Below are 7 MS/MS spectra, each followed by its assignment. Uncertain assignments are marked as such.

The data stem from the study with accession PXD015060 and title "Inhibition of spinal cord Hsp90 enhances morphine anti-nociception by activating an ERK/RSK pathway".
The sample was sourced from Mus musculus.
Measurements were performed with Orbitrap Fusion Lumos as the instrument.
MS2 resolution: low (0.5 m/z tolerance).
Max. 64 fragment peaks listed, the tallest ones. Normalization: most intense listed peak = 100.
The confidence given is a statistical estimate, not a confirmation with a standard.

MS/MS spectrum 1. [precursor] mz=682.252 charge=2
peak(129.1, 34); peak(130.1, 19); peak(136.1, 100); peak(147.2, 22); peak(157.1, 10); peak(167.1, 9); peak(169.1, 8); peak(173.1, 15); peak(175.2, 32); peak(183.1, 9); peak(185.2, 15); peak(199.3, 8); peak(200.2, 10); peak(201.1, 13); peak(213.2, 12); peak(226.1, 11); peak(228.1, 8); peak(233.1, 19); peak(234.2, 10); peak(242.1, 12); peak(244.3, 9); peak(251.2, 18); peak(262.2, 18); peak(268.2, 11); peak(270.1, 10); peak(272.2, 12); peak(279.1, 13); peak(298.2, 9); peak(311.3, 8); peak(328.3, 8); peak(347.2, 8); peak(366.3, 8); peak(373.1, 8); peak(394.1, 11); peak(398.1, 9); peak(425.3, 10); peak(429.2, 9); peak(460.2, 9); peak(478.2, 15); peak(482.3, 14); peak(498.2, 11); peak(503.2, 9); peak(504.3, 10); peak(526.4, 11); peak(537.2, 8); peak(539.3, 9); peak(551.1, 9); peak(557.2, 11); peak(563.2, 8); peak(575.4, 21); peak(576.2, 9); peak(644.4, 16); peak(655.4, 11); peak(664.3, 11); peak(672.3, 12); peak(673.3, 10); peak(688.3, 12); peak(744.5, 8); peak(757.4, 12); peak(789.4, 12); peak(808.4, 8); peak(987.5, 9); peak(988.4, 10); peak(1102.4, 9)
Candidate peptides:
- YDDDIS(ph)PSEDK: high
Bond coverage: 6 of 10; Source protein: Kinesin light chain 1 (Klc1, O88447); Protein's organism: Mus musculus
Peak labels:
peak(129.1, 34) [y1-H2O]; peak(130.1, 19) [?]; peak(136.1, 100) [?]; peak(147.2, 22) [y1]; peak(157.1, 10) [?]; peak(167.1, 9) [?]; peak(169.1, 8) [?]; peak(173.1, 15) [?]; peak(175.2, 32) [?]; peak(183.1, 9) [?]; peak(185.2, 15) [?]; peak(199.3, 8) [?]; peak(200.2, 10) [?]; peak(201.1, 13) [?]; peak(213.2, 12) [?]; peak(226.1, 11) [?]; peak(228.1, 8) [?]; peak(233.1, 19) [?]; peak(234.2, 10) [?]; peak(242.1, 12) [?]; peak(244.3, 9) [?]; peak(251.2, 18) [a2]; peak(262.2, 18) [y2]; peak(268.2, 11) [?]; peak(270.1, 10) [?]; peak(272.2, 12) [?]; peak(279.1, 13) [b2]; peak(298.2, 9) [?]; peak(311.3, 8) [?]; peak(328.3, 8) [?]; peak(347.2, 8) [?]; peak(366.3, 8) [?]; peak(373.1, 8) [?]; peak(394.1, 11) [b3]; peak(398.1, 9) [?]; peak(425.3, 10) [?]; peak(429.2, 9) [?]; peak(460.2, 9) [?]; peak(478.2, 15) [y4]; peak(482.3, 14) [?]; peak(498.2, 11) [?]; peak(503.2, 9) [?]; peak(504.3, 10) [?]; peak(526.4, 11) [?]; peak(537.2, 8) [?]; peak(539.3, 9) [?]; peak(551.1, 9) [?]; peak(557.2, 11) [?]; peak(563.2, 8) [?]; peak(575.4, 21) [y5]; peak(576.2, 9) [y5 isotope]; peak(644.4, 16) [y6-H3PO4]; peak(655.4, 11) [?]; peak(664.3, 11) [?]; peak(672.3, 12) [?]; peak(673.3, 10) [?]; peak(688.3, 12) [?]; peak(744.5, 8) [?]; peak(757.4, 12) [y7-H3PO4]; peak(789.4, 12) [?]; peak(808.4, 8) [?]; peak(987.5, 9) [y9-H3PO4]; peak(988.4, 10) [?]; peak(1102.4, 9) [b9]

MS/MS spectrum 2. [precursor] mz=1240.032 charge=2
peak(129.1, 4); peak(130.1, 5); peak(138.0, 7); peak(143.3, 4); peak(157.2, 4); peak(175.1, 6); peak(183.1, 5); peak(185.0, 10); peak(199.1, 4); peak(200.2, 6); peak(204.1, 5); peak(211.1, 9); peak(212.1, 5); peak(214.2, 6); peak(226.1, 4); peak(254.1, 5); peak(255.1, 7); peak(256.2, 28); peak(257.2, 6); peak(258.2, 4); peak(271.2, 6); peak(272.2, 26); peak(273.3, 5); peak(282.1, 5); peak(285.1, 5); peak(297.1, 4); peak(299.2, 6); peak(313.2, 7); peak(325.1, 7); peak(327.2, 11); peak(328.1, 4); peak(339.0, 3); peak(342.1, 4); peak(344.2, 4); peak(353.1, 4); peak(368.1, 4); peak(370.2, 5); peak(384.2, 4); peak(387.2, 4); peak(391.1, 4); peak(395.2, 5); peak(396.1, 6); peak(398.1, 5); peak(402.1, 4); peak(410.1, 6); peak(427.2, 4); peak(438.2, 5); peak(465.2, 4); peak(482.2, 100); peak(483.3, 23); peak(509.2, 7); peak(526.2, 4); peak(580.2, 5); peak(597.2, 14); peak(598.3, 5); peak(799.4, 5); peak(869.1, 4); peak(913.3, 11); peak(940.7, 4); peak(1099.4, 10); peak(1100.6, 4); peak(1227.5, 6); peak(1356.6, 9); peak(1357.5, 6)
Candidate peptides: no peptide assigned

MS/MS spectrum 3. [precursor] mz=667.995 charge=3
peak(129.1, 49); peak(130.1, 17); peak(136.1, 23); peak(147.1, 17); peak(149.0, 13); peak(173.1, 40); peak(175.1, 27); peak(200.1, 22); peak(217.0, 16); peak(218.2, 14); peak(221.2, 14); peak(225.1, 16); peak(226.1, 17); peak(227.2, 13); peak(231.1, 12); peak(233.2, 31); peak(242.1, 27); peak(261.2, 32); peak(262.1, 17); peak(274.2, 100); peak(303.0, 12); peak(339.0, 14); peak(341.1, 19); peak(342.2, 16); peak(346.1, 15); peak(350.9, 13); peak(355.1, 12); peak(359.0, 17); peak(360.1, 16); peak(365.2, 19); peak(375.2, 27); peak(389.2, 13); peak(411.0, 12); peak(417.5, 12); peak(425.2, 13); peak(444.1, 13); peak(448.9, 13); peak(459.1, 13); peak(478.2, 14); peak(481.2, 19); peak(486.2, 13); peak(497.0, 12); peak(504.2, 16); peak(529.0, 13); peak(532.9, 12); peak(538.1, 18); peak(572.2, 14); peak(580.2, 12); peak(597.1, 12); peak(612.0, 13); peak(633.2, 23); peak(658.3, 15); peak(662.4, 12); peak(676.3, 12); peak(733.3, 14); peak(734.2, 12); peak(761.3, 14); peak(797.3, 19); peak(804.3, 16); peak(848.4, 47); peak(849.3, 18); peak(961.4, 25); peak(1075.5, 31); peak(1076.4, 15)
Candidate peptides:
- VVPEPNLVLNFS(ph)AT(ph)ALR selected as M+2: moderate
Peak labels:
peak(129.1, 49) [?]; peak(130.1, 17) [?]; peak(136.1, 23) [?]; peak(147.1, 17) [?]; peak(149.0, 13) [?]; peak(173.1, 40) [?]; peak(175.1, 27) [y1]; peak(200.1, 22) [?]; peak(217.0, 16) [?]; peak(218.2, 14) [?]; peak(221.2, 14) [?]; peak(225.1, 16) [?]; peak(226.1, 17) [?]; peak(227.2, 13) [?]; peak(231.1, 12) [?]; peak(233.2, 31) [?]; peak(242.1, 27) [?]; peak(261.2, 32) [?]; peak(262.1, 17) [?]; peak(274.2, 100) [?]; peak(303.0, 12) [?]; peak(339.0, 14) [?]; peak(341.1, 19) [?]; peak(342.2, 16) [?]; peak(346.1, 15) [?]; peak(350.9, 13) [?]; peak(355.1, 12) [?]; peak(359.0, 17) [y3]; peak(360.1, 16) [?]; peak(365.2, 19) [?]; peak(375.2, 27) [?]; peak(389.2, 13) [?]; peak(411.0, 12) [?]; peak(417.5, 12) [?]; peak(425.2, 13) [b4]; peak(444.1, 13) [?]; peak(448.9, 13) [?]; peak(459.1, 13) [?]; peak(478.2, 14) [?]; peak(481.2, 19) [b9++]; peak(486.2, 13) [?]; peak(497.0, 12) [?]; peak(504.2, 16) [b5-H2O]; peak(529.0, 13) [?]; peak(532.9, 12) [?]; peak(538.1, 18) [b10++]; peak(572.2, 14) [?]; peak(580.2, 12) [?]; peak(597.1, 12) [?]; peak(612.0, 13) [b11++]; peak(633.2, 23) [?]; peak(658.3, 15) [?]; peak(662.4, 12) [?]; peak(676.3, 12) [?]; peak(733.3, 14) [?]; peak(734.2, 12) [?]; peak(761.3, 14) [?]; peak(797.3, 19) [?]; peak(804.3, 16) [?]; peak(848.4, 47) [b8]; peak(849.3, 18) [b8 isotope]; peak(961.4, 25) [b9]; peak(1075.5, 31) [b10]; peak(1076.4, 15) [b10 isotope]

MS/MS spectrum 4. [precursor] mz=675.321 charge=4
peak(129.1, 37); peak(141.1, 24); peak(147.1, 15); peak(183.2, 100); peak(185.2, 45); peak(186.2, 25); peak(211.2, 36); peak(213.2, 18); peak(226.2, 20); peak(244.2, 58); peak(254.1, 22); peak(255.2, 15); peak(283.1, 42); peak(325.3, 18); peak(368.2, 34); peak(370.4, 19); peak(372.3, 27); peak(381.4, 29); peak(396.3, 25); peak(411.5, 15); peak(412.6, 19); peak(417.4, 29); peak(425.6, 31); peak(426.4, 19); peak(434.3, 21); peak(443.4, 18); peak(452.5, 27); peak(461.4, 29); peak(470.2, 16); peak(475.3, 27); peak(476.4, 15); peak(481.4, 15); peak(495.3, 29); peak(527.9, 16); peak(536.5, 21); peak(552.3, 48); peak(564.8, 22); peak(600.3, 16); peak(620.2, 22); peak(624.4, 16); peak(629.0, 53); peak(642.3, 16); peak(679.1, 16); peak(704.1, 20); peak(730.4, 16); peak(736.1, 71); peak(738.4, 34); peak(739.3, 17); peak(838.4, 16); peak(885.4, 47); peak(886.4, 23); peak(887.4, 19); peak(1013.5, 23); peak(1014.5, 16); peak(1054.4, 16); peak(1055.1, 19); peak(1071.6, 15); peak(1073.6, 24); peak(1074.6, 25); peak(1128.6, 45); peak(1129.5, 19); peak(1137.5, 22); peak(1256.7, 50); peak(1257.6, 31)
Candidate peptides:
- GGAPLPPSGS(ph)KDQAVGAGGEFGGHDKPK: moderate
- GGAPLPPS(ph)GSKDQAVGAGGEFGGHDKPK: very low
Same sequence; the site is what is uncertain.
Source protein: Vesicular inhibitory amino acid transporter (Slc32a1, O35633); Protein's organism: Mus musculus
Peak labels (top candidate):
peak(129.1, 37) [y1-H2O]; peak(141.1, 24) [?]; peak(147.1, 15) [y1]; peak(183.2, 100) [?]; peak(185.2, 45) [?]; peak(186.2, 25) [?]; peak(211.2, 36) [?]; peak(213.2, 18) [?]; peak(226.2, 20) [y2-H2O]; peak(244.2, 58) [y2]; peak(254.1, 22) [?]; peak(255.2, 15) [?]; peak(283.1, 42) [b4]; peak(325.3, 18) [?]; peak(368.2, 34) [?]; peak(370.4, 19) [?]; peak(372.3, 27) [y3]; peak(381.4, 29) [?]; peak(396.3, 25) [b5]; peak(411.5, 15) [?]; peak(412.6, 19) [?]; peak(417.4, 29) [?]; peak(425.6, 31) [?]; peak(426.4, 19) [?]; peak(434.3, 21) [?]; peak(443.4, 18) [y8++]; peak(452.5, 27) [?]; peak(461.4, 29) [?]; peak(470.2, 16) [?]; peak(475.3, 27) [b6-H2O]; peak(476.4, 15) [?]; peak(481.4, 15) [?]; peak(495.3, 29) [?]; peak(527.9, 16) [?]; peak(536.5, 21) [y10++]; peak(552.3, 48) [?]; peak(564.8, 22) [y11++]; peak(600.3, 16) [y12++ or y18+++]; peak(620.2, 22) [?]; peak(624.4, 16) [y5]; peak(629.0, 53) [y13++]; peak(642.3, 16) [?]; peak(679.1, 16) [?]; peak(704.1, 20) [?]; peak(730.4, 16) [?]; peak(736.1, 71) [?]; peak(738.4, 34) [y7]; peak(739.3, 17) [y7 isotope]; peak(838.4, 16) [?]; peak(885.4, 47) [y8]; peak(886.4, 23) [y8 isotope]; peak(887.4, 19) [?]; peak(1013.5, 23) [?]; peak(1014.5, 16) [y9]; peak(1054.4, 16) [?]; peak(1055.1, 19) [y21++]; peak(1071.6, 15) [y10]; peak(1073.6, 24) [?]; peak(1074.6, 25) [?]; peak(1128.6, 45) [y11]; peak(1129.5, 19) [y11 isotope]; peak(1137.5, 22) [?]; peak(1256.7, 50) [y13]; peak(1257.6, 31) [y13 isotope]

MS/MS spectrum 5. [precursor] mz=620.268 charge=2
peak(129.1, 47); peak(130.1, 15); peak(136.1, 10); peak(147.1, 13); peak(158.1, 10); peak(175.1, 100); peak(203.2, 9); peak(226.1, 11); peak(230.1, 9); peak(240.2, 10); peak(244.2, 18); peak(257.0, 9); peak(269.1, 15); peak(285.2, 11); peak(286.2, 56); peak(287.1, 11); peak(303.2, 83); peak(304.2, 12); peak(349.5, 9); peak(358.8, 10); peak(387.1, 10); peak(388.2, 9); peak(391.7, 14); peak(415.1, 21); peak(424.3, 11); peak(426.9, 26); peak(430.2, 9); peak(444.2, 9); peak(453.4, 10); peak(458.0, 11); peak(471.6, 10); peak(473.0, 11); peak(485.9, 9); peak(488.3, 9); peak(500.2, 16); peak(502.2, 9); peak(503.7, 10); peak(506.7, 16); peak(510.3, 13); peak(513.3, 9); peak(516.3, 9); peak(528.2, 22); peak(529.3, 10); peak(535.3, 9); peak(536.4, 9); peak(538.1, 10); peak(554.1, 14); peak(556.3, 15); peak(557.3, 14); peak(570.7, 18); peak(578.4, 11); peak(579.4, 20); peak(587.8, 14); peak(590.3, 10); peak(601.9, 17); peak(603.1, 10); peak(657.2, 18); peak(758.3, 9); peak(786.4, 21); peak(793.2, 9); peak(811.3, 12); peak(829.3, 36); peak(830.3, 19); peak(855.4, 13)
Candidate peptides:
- S(ph)PGMEEKPQR selected as M+1: very high
Bond coverage: 5 of 9; Source protein: Sal-like protein 1 (Sall1, Q9ER74); Protein's organism: Mus musculus
Peak labels:
peak(129.1, 47) [?]; peak(130.1, 15) [?]; peak(136.1, 10) [?]; peak(147.1, 13) [?]; peak(158.1, 10) [y1-NH3]; peak(175.1, 100) [y1]; peak(203.2, 9) [?]; peak(226.1, 11) [?]; peak(230.1, 9) [?]; peak(240.2, 10) [?]; peak(244.2, 18) [?]; peak(257.0, 9) [?]; peak(269.1, 15) [?]; peak(285.2, 11) [y2-H2O]; peak(286.2, 56) [y2-NH3]; peak(287.1, 11) [?]; peak(303.2, 83) [y2]; peak(304.2, 12) [?]; peak(349.5, 9) [?]; peak(358.8, 10) [?]; peak(387.1, 10) [?]; peak(388.2, 9) [?]; peak(391.7, 14) [?]; peak(415.1, 21) [?]; peak(424.3, 11) [?]; peak(426.9, 26) [?]; peak(430.2, 9) [?]; peak(444.2, 9) [?]; peak(453.4, 10) [?]; peak(458.0, 11) [?]; peak(471.6, 10) [?]; peak(473.0, 11) [?]; peak(485.9, 9) [?]; peak(488.3, 9) [?]; peak(500.2, 16) [?]; peak(502.2, 9) [?]; peak(503.7, 10) [?]; peak(506.7, 16) [?]; peak(510.3, 13) [y4-H2O]; peak(513.3, 9) [?]; peak(516.3, 9) [?]; peak(528.2, 22) [y4]; peak(529.3, 10) [y4 isotope]; peak(535.3, 9) [?]; peak(536.4, 9) [?]; peak(538.1, 10) [?]; peak(554.1, 14) [?]; peak(556.3, 15) [?]; peak(557.3, 14) [?]; peak(570.7, 18) [?]; peak(578.4, 11) [?]; peak(579.4, 20) [?]; peak(587.8, 14) [?]; peak(590.3, 10) [?]; peak(601.9, 17) [?]; peak(603.1, 10) [?]; peak(657.2, 18) [y5]; peak(758.3, 9) [?]; peak(786.4, 21) [y6]; peak(793.2, 9) [?]; peak(811.3, 12) [?]; peak(829.3, 36) [?]; peak(830.3, 19) [?]; peak(855.4, 13) [?]

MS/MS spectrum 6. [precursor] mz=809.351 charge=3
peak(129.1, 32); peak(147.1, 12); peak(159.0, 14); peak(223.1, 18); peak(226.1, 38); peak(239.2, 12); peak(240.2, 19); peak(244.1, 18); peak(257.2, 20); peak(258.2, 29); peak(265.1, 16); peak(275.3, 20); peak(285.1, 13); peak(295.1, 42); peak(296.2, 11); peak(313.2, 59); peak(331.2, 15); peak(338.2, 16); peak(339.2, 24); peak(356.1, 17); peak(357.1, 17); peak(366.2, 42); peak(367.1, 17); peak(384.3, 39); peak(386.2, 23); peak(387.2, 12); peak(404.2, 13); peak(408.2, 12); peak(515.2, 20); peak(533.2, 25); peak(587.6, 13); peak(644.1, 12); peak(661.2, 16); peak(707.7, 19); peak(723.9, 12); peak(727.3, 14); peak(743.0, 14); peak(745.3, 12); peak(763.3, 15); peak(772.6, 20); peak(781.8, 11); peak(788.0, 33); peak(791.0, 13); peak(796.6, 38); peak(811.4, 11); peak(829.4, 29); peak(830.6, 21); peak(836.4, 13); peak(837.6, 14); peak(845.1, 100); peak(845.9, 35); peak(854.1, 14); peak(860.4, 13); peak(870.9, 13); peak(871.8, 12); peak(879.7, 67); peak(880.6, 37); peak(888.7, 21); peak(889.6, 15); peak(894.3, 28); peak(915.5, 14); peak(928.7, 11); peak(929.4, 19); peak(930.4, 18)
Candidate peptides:
- ENSAAPS(ph)PGRPQSAS(ph)PAKEEQK: high
- ENSAAPS(ph)PGRPQS(ph)ASPAKEEQK: very low
Same sequence; the site is what is uncertain.
Bond coverage: 9 of 21; Source protein: Paralemmin-1 (Palm, Q9Z0P4); Protein's organism: Mus musculus
Peak labels (top candidate):
peak(129.1, 32) [y1-H2O]; peak(147.1, 12) [y1]; peak(159.0, 14) [?]; peak(223.1, 18) [?]; peak(226.1, 38) [b2-H2O]; peak(239.2, 12) [?]; peak(240.2, 19) [?]; peak(244.1, 18) [b2]; peak(257.2, 20) [y2-H2O]; peak(258.2, 29) [?]; peak(265.1, 16) [?]; peak(275.3, 20) [y2]; peak(285.1, 13) [?]; peak(295.1, 42) [?]; peak(296.2, 11) [?]; peak(313.2, 59) [b3-H2O]; peak(331.2, 15) [b3]; peak(338.2, 16) [?]; peak(339.2, 24) [?]; peak(356.1, 17) [?]; peak(357.1, 17) [?]; peak(366.2, 42) [?]; peak(367.1, 17) [?]; peak(384.3, 39) [?]; peak(386.2, 23) [y3-H2O]; peak(387.2, 12) [?]; peak(404.2, 13) [y3]; peak(408.2, 12) [?]; peak(515.2, 20) [y4-H2O or b10-H2O++]; peak(533.2, 25) [y4]; peak(587.6, 13) [?]; peak(644.1, 12) [?]; peak(661.2, 16) [y5]; peak(707.7, 19) [?]; peak(723.9, 12) [?]; peak(727.3, 14) [?]; peak(743.0, 14) [?]; peak(745.3, 12) [?]; peak(763.3, 15) [?]; peak(772.6, 20) [?]; peak(781.8, 11) [?]; peak(788.0, 33) [?]; peak(791.0, 13) [?]; peak(796.6, 38) [y15-H3PO4++ or y14++]; peak(811.4, 11) [y7-H2O]; peak(829.4, 29) [y7]; peak(830.6, 21) [?]; peak(836.4, 13) [?]; peak(837.6, 14) [?]; peak(845.1, 100) [y15++]; peak(845.9, 35) [?]; peak(854.1, 14) [?]; peak(860.4, 13) [?]; peak(870.9, 13) [?]; peak(871.8, 12) [?]; peak(879.7, 67) [?]; peak(880.6, 37) [?]; peak(888.7, 21) [?]; peak(889.6, 15) [?]; peak(894.3, 28) [?]; peak(915.5, 14) [?]; peak(928.7, 11) [y17-H3PO4++ or y16++]; peak(929.4, 19) [?]; peak(930.4, 18) [?]

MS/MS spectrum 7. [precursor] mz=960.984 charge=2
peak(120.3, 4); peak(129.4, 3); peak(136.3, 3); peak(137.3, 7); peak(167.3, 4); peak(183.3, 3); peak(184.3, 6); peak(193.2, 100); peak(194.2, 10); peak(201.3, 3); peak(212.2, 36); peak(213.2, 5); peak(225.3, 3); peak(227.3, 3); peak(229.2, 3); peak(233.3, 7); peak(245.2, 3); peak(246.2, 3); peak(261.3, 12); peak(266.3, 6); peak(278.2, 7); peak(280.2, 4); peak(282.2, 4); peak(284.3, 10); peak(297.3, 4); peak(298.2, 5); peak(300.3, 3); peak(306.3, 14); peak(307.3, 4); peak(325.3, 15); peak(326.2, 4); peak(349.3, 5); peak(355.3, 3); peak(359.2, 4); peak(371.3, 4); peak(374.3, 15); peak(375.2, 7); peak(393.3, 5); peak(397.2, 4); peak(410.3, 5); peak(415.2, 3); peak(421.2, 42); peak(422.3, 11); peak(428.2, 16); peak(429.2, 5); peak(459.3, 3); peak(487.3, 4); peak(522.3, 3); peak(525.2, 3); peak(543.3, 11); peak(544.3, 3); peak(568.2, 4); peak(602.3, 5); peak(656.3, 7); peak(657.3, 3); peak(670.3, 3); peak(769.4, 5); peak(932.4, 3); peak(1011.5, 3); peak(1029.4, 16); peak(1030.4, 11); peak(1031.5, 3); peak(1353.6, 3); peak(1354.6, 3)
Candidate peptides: unidentified